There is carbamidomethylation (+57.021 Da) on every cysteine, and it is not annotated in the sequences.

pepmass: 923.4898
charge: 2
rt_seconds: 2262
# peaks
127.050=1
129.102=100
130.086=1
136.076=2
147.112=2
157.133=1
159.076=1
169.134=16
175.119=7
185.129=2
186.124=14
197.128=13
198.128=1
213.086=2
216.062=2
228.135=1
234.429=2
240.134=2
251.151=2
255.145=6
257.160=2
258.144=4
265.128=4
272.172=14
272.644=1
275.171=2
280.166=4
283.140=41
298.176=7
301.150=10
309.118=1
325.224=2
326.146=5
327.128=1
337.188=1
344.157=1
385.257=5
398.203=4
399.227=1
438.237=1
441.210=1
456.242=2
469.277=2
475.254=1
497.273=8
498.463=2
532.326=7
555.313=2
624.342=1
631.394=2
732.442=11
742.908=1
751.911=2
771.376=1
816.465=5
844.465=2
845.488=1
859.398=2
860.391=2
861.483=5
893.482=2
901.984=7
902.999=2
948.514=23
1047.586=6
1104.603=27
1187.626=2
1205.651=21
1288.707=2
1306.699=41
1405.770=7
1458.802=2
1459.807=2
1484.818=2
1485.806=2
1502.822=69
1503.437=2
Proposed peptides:
- (carb)-N(deam)GKPVTTGVSETVFLPR, very high, 99%
Modified residues: carbamylation on the N-terminus and deamidation on N1
Formula: C81H132N22O27
Calculated mass: 1844.9632 Da
Share of listed intensity explained: 59%
Bonds covered: 16 of 16
Organism: Homo sapiens
Observed mass: 1844.965 Da
Ion assignments: y14 1502.82; y12 1306.70; y10 1104.60; y8 948.51; y11 1205.65; int PV-CO 169.13; y2 272.17; int GK 186.12; int PV 197.13; y6 732.44; int PVT 298.18; y13 1405.77; y1 175.12; y4 532.33; y9 1047.59; y2-NH3 255.15; y3 385.26; b3-H2O 326.15; y7 861.48; int TGV 258.14; int PVT-H2O 280.17; y14-NH3 1485.81; int PVTTGV 555.31; y5 631.39; y14++ 751.91; y16++ 844.47; int PVTTG 456.24; int TGV-H2O 240.13; y14-H2O 1484.82; int KPV 325.22; b2 216.06; y14-H2O++ 742.91; b4 441.21; b3-NH3 327.13; b3 344.16; int TG 159.08

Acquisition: The sample comes from Homo sapiens. Experimental condition: material: lung tissue; clinical group: lung squamous cell carcinoma tumor; method: label-free LC-MS/MS, Q Exactive, basic reversed-phase fractionation; fraction: bRPLC fraction 07. Proteolysis was carried out with trypsin. These are HCD spectra.